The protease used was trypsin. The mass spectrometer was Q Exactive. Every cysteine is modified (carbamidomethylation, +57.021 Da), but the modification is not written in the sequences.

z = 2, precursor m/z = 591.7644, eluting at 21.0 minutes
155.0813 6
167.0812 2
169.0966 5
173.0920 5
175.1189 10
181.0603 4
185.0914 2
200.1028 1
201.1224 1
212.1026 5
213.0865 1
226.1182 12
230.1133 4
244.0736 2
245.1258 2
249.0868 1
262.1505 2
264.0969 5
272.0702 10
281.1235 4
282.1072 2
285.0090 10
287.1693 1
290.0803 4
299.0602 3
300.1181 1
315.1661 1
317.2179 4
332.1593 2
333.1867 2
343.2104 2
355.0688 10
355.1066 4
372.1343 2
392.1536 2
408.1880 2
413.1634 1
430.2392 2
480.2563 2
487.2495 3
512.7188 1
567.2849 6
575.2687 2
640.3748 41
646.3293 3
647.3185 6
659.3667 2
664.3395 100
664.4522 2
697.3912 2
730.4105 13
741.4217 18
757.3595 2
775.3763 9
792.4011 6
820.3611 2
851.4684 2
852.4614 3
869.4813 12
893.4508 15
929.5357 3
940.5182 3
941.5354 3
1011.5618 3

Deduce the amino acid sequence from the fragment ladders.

The precursor, m/z 591.7644 with charge state 2+, has neutral mass 1181.514 Da.

Take water plus a proton (19.018) as the start and read the y series from the C-terminus:
y1 175.1189: +156.1011 = R
y2 262.1505: +87.0316 = S
y3 333.1867: +71.0362 = A
y4 480.2563: +147.0696 = F
y5 567.2849: +87.0286 = S
y6 664.3395: +97.0546 = P
y7 792.4011: +128.0616 = Q
y8 893.4508: +101.0497 = T
Beyond the last y ion, up to the whole peptide (MH+): 289.07 = possibly C(+57.02) + E (order not shown)

So far the sequence reads <289.07>TQPSFASR, with masses in place of the unread parts.

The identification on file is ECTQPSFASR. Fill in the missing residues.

Gap 289.07 -> EC[Carbamidomethyl] (289.073)
Total: 1181.514 Da calculated, 1181.514 Da from the precursor.

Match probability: 0.99
Fragment ions: y6 at 664.34 | y8 at 893.45 | internal QP at 226.12 | y1 at 175.12 | b2-H2O at 272.07 | y7-NH3 at 775.38 | y6-NH3 at 647.32 | y7 at 792.40 | y5 at 567.28 | internal TQ-H2O at 212.10 | internal TQ at 230.11 | b2 at 290.08 | y6-H2O at 646.33 | y2 at 262.15 | y3 at 333.19 | y4 at 480.26 | internal PS-H2O at 167.08 | internal PS at 185.09 | y2-NH3 at 245.13 | internal PSF at 332.16